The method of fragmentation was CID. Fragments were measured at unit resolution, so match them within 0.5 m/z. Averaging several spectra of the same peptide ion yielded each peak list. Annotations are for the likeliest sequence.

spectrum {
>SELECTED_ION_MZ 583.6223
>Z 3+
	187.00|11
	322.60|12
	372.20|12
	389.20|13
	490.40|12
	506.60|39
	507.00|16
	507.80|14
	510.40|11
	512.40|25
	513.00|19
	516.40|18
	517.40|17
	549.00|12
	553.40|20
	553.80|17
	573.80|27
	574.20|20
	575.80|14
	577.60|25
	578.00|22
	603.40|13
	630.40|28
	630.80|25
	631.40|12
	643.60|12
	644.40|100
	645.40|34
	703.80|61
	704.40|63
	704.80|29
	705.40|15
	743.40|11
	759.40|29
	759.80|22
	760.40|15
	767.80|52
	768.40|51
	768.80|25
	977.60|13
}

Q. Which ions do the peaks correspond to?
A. y6 at 644.40, y7 +V at 743.40, y7++ at 372.20, y10++ +KDC(cam) at 573.80, y12++ +FL at 703.80, y13++ +Q at 767.80, y13+++ at 512.40, b5 at 603.40, b9++ at 553.40, a2 at 187.00, y4 or b4 at 490.40, y11++ or b11++ at 630.40, prec-H2O+++ at 578.00, y6 M+1 at 645.40

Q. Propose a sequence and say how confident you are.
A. {"DVQFLKDC(cam)VGPDVEK": 0.99}

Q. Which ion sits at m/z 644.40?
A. Ion: y6. m/z: 644.40. Corresponds to the last 6 residues (GPDVEK), charge 1+.

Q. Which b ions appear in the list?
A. b5 and b9.